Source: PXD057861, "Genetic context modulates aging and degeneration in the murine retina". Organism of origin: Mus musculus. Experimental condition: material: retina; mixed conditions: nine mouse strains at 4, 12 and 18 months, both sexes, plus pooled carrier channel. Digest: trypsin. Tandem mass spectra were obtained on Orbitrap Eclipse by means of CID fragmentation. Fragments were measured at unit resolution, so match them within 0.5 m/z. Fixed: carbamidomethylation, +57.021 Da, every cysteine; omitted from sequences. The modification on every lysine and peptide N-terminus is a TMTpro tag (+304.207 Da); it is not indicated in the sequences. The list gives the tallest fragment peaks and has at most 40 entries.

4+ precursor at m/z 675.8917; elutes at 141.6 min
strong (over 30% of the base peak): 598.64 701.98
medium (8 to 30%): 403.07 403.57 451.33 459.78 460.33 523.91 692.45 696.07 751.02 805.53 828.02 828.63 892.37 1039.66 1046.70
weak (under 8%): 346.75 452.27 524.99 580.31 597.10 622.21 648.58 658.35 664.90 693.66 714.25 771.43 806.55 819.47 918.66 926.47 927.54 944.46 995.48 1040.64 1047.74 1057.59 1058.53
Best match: TSQAILQPVLAAEDFTIFK (90%)
PTMs: only the fixed ones; Calculated monoisotopic mass: 2699.5395 Da; Mass error: -0.7 ppm; Matched intensity: 51%; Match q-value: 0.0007; Species: Mus musculus; Residues whose order the peaks leave open: T1-A4, P8-I17
Assignments:
mz,ion
598.64,y2
451.33,y1
805.53,b5
828.02,y12 2+
692.45,b4
403.57,b5 2+
1046.70,b7
892.37,y13 2+
523.91,b7 2+
806.55,b5 isotope
452.27,y1 isotope
1047.74,b7 isotope
918.66,b6
1057.59,y6-NH3